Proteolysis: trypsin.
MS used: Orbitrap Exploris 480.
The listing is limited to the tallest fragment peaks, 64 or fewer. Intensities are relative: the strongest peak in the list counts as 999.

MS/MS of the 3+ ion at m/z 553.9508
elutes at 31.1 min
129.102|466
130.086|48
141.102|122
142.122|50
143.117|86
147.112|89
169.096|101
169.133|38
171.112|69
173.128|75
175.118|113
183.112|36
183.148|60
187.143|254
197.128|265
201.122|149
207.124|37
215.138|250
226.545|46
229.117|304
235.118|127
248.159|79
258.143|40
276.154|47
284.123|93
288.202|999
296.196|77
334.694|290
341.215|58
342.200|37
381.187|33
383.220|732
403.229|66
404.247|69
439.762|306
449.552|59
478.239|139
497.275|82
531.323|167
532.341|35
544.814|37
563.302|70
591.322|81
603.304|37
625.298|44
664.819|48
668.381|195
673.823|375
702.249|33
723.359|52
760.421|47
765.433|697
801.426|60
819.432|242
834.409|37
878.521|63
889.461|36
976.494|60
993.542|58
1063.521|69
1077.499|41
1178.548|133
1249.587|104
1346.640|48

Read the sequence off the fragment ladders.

Precursor m/z 553.9508, charge 3+, neutral mass 1658.831 Da.

y series | from C-terminus | start H2O + H+ (19.018):
y1 147.112: +128.094 = K
y2 276.154: +129.042 = E
y3 404.247: +128.093 = K
y ion 760.421: +356.174 = a stretch that the mass alone does not identify
y ion 889.461: +129.040 = E
y ion 976.494: +87.033 = S
y ion 1063.521: +87.027 = S
y ion 1178.548: +115.027 = D
y ion 1249.587: +71.039 = A
y ion 1346.640: +97.053 = P
From the last y ion up to MH+: 313.20 = a stretch that the mass alone does not identify

Together the steps give (313.20 Da)PADSSE(356.174 Da)KEK, with each open stretch written as its mass.

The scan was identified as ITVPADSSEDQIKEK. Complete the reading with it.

ITV weighs 313.200, for the gap of 313.20.
DQI weighs 356.170, for the gap of 356.174.
Calculated mass 1658.836 Da; observed 1658.831 Da.

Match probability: 0.99
Fragment ions:
m/z 129.102: y_1-H2O
m/z 130.086: y_1-NH3
m/z 147.112: y_1
m/z 187.143: a_2
m/z 197.128: b_2-H2O
m/z 215.138: b_2
m/z 258.143: y_2-H2O
m/z 276.154: y_2
m/z 284.123: internal PAD
m/z 296.196: b_3-H2O
m/z 404.247: y_3
m/z 449.552: y_12 3+
m/z 625.298: y_11 2+
m/z 664.819: y_12-H2O 2+
m/z 673.823: y_12 2+
m/z 723.359: y_13 2+
m/z 760.421: y_6
m/z 889.461: y_7
m/z 976.494: y_8
m/z 1063.521: y_9
m/z 1178.548: y_10
m/z 1249.587: y_11
m/z 1346.640: y_12